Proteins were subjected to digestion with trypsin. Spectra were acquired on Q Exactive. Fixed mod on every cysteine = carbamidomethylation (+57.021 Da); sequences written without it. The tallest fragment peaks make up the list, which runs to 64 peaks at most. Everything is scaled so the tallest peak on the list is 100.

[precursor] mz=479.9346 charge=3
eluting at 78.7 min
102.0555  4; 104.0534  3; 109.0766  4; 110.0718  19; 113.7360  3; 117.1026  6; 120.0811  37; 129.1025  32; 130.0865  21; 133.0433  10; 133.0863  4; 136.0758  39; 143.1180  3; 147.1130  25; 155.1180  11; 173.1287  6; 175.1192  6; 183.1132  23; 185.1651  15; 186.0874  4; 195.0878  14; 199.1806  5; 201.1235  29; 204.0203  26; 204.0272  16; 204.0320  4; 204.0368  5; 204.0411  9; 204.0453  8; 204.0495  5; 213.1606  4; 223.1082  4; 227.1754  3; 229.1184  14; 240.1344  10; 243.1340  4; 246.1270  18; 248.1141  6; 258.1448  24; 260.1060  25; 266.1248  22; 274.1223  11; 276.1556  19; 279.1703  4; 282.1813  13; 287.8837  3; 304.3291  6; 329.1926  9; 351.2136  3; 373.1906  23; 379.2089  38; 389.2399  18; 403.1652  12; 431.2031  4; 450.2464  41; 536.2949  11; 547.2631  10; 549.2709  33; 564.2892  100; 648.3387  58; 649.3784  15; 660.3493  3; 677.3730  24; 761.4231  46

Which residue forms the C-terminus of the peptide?
K, that is, lysine.

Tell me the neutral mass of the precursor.
The expression (m/z − 1.00728) × 3 evaluates to 1436.782 Da.

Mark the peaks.
147.11 is y1, 276.16 is y2, 389.24 is y3, 549.27 is y4, 648.34 is y5, 761.42 is y6, 195.09 is b2, 266.12 is b3, 379.21 is b4, 450.25 is b5, 564.29 is b6, 677.37 is b7, 129.10 is y1-H2O, 130.09 is y1-NH3, 258.14 is y2-H2O, 248.11 is b3-H2O, 547.26 is b6-NH3, 660.35 is b7-NH3, 351.21 is a4, 536.29 is a6, 649.38 is a7, 185.17 is int. LV-CO, 186.09 is int. AN, 199.18 is int. IL-CO, 213.16 is int. LV, 227.18 is int. IL, 243.13 is int. LE, 246.13 is int. CL-CO, 260.11 is int. VC, 274.12 is int. CL, 373.19 is int. LVC, 403.17 is int. CLE, 102.06 is immonium E, 110.07 is immonium H, 133.04 is immonium C(cam)

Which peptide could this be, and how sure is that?
HGALANILVCLEK - 99%

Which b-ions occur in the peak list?
b2, b3, b4, b5, b6 and b7.

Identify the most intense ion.
You are looking at b6 at m/z 564.2892, which corresponds to the first 6 residues (HGALAN), charge 1+.

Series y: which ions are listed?
y1, y2, y3, y4, y5 and y6.